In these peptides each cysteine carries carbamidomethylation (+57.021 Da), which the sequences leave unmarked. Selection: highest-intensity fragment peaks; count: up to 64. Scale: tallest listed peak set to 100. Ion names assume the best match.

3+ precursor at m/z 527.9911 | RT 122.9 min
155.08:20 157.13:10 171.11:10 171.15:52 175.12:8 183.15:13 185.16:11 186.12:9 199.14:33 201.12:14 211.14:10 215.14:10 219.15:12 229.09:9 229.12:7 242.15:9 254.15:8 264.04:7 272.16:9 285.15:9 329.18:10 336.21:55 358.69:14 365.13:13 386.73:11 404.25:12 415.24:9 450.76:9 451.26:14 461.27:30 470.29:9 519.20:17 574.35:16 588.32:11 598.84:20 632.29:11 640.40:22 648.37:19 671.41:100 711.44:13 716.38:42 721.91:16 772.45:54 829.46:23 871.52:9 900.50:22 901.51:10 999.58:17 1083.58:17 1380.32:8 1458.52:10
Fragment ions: 171.11 GI internal, 171.15 a2, 183.15 PL-28 internal, 199.14 b2, 201.12 VT internal, 211.14 PL internal, 215.14 IT internal, 242.15 IGA internal, 254.15 ITG-18 internal, 272.16 ITG internal, 329.18 TGIG internal, 336.21 y7^2+, 386.73 y8^2+, 404.25 y4, 461.27 y5, 470.29 b5, 574.35 y6, 640.40 b7, 671.41 y7, 711.44 b8, 772.45 y8, 871.52 y9, 999.58 y11
Assignment: VVITGIGAVTPLGTGVK, 99%
PTMs: none | Monoisotopic mass: 1580.9501 Da | Backbone bonds with an ion: 10 of 16 | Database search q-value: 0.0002 | Protein match: 3-oxoacyl-[acyl-carrier-protein] synthase 2 (fabF, O67612) | Location: 5-21 | Observed mass: 1580.951 Da | Order not fixed by the main ion series: I3-G5, T14-K17

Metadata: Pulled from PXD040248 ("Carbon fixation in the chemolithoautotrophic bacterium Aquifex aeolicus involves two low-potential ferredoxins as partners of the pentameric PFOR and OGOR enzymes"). The origin of the sample is Aquifex aeolicus. Sample conditions: strain: VF5; material: cells; medium: SME mineral medium with H2/CO2 and thiosulfate; time: late exponential phase; extract: soluble fraction. Digestion: trypsin. The mass spectrometer used was Q Exactive, with HCD as the fragmentation method.